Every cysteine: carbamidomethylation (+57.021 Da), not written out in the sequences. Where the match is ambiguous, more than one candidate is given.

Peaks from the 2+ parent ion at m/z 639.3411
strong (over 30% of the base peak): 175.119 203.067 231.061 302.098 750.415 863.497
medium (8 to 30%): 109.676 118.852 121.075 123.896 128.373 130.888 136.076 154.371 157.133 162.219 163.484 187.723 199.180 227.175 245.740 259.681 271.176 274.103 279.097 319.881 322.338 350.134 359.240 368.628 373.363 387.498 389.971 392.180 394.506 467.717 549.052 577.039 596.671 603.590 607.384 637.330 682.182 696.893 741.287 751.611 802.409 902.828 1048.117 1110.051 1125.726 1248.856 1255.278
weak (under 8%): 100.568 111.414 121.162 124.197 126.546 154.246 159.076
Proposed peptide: DDALLLYDAIR
Probability correct: 0.99
Not ruled out: none close
Formula: C57H92N14O19 | Intensity explained: 44% | Order taken from the database: Y7-D8, A9-I10
Ion assignments: 175.119 -> y1; 359.240 -> y3; 637.330 -> y5; 750.415 -> y6; 863.497 -> y7; 231.061 -> b2; 302.098 -> b3; 271.176 -> y2-NH3; 203.067 -> a2; 274.103 -> a3; 350.134 -> int. YDA; 392.180 -> int. LYD; 136.076 -> immonium Y

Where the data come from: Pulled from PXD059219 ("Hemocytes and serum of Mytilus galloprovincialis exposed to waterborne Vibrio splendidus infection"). Sample organism: Mytilus galloprovincialis. Sample conditions: run type: fraction series; material: hemocytes; tmt mix: 5 control and 5 Vibrio splendidus infected pools; fraction: high pH fraction 2. Cleaved with trypsin. Mass spectrometer used: LTQ Orbitrap Elite.